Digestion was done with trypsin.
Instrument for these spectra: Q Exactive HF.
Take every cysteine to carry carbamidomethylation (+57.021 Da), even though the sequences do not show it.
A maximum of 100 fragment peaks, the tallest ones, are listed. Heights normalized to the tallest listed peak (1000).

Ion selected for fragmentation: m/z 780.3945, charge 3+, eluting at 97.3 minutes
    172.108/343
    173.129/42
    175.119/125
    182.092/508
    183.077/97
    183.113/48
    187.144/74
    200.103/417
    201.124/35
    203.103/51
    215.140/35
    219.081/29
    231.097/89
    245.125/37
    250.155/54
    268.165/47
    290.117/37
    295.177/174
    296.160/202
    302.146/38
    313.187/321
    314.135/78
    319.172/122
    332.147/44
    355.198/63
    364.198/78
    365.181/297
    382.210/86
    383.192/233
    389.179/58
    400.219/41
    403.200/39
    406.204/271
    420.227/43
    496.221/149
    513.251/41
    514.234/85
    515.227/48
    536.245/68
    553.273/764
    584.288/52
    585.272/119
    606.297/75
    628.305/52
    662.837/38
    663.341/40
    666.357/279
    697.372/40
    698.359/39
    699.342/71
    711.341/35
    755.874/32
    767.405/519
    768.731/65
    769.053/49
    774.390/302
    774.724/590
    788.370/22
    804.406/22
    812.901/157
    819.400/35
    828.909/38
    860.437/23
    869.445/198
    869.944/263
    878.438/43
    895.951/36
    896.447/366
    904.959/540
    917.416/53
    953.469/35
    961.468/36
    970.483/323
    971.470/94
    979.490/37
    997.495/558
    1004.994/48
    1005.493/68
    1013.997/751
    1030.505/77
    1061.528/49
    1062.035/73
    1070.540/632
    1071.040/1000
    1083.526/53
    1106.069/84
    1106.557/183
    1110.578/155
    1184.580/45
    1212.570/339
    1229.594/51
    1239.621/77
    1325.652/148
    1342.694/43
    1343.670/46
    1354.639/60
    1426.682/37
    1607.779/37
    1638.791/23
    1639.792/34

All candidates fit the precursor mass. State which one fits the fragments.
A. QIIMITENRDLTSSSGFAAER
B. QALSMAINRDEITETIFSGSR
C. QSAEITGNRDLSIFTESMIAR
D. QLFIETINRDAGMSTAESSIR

B

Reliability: near certain
What each peak is: 1071.040 -> y19(2+) 13C; 553.273 -> y5; 1013.997 -> y18(2+); 1070.540 -> y19(2+); 774.724 -> p-NH3(3+); 997.495 -> y9; 904.959 -> y16(2+); 767.405 -> y7; 182.092 -> b2-H2O; 200.103 -> b2; 896.447 -> y8; 172.108 -> a2; 1212.570 -> b11-NH3; 970.483 -> y17(2+); 313.187 -> b3; 774.390 -> p-H2O(3+); 666.357 -> y6; 406.204 -> y4; 869.944 -> y15(2+) 13C; 383.192 -> b4-NH3; 296.160 -> b3-NH3; 869.445 -> y15(2+); 295.177 -> b3-H2O; 812.901 -> y14(2+); 1110.578 -> y10; 1325.652 -> b12-NH3; 175.119 -> y1; 319.172 -> y3; 585.272 -> b6-NH3; 183.077 -> b2-NH3; 231.097 -> int TE; 382.210 -> b4-H2O; 514.234 -> b5-NH3; 314.135 -> int TET-H2O; 1030.505 -> b19-H2O(2+); 1239.621 -> y11; 606.297 -> b11-H2O(2+); 187.144 -> int IT-CO; 1062.035 -> y19-NH3(2+); 536.245 -> y5-NH3; 1005.493 -> y18-H2O(2+) 13C; 1354.639 -> y12; 389.179 -> y4-NH3; 1083.526 -> b10-NH3; 584.288 -> b6-H2O; 203.103 -> int TE-CO; 1229.594 -> b11; 1061.528 -> y19-H2O(2+); 1004.994 -> y18-H2O(2+); 183.113 -> int LS-H2O; 332.147 -> int TET; 878.438 -> y8-H2O; 173.129 -> int LS-CO; 513.251 -> b5-H2O; 400.219 -> b4; 663.341 -> b12-H2O(2+) 13C; 697.372 -> b7-H2O; 698.359 -> b7-NH3; 403.200 -> int ALSM; 662.837 -> b12-H2O(2+); 302.146 -> y3-NH3; 1607.779 -> y14-NH3; 290.117 -> int SMA; 979.490 -> y9-H2O; 245.125 -> y2-NH3; 961.468 -> y17-H2O(2+); 895.951 -> y16-H2O(2+); 215.140 -> int IT; 201.124 -> int LS; 755.874 -> y13(2+); 219.081 -> int SM; 860.437 -> y15-H2O(2+)